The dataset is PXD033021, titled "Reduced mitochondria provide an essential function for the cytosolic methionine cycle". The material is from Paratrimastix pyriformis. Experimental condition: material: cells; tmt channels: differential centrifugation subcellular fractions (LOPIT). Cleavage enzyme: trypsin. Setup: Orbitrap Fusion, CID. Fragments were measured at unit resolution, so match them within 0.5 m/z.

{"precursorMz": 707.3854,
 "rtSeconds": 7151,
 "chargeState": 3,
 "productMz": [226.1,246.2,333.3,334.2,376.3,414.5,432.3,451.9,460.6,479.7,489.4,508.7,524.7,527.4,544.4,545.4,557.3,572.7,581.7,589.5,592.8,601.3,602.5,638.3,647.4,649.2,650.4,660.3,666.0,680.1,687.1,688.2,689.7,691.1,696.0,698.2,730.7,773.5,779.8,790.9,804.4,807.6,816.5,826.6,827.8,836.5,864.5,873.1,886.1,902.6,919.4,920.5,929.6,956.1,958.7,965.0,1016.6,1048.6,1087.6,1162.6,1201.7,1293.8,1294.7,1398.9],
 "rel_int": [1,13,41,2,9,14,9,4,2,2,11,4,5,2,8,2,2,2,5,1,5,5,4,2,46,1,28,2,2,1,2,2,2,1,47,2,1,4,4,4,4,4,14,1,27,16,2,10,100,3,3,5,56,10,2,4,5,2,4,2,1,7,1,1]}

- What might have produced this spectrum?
  1. (+229.16)-VASC(+57.02)C(+57.02)LGANMPQLLK(+229.16) (confidence 0.99)

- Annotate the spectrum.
  m/z 376.3: y1
m/z 414.5: y5 2+
m/z 489.4: y2
m/z 524.7: b8 2+
m/z 647.4: b4 or b10 2+
m/z 687.1: b11-H2O 2+
m/z 696.0: b11 2+
m/z 816.5: b13 2+
m/z 827.8: y5
m/z 873.1: b14 2+
m/z 902.6: b6-H2O
m/z 920.5: b6
m/z 958.7: y6
m/z 1048.6: b8
m/z 1162.6: b9
m/z 1293.8: b10
m/z 1294.7: b10 iso1

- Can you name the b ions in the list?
  b6, b8, b9, b10, b11, b13 and b14.

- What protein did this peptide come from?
  Pyruvate:ferredoxin oxidoreductase (PAPYR_12211, A0ABQ8U3W5), residues 1765 to 1779; number of other genes with the same peptide: 1.

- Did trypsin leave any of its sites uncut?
  No site was missed.

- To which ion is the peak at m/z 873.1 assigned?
  The signal at m/z 873.1 is annotated b14 2+: the first 14 residues (VASCCLGANMPQLL), charge 2+.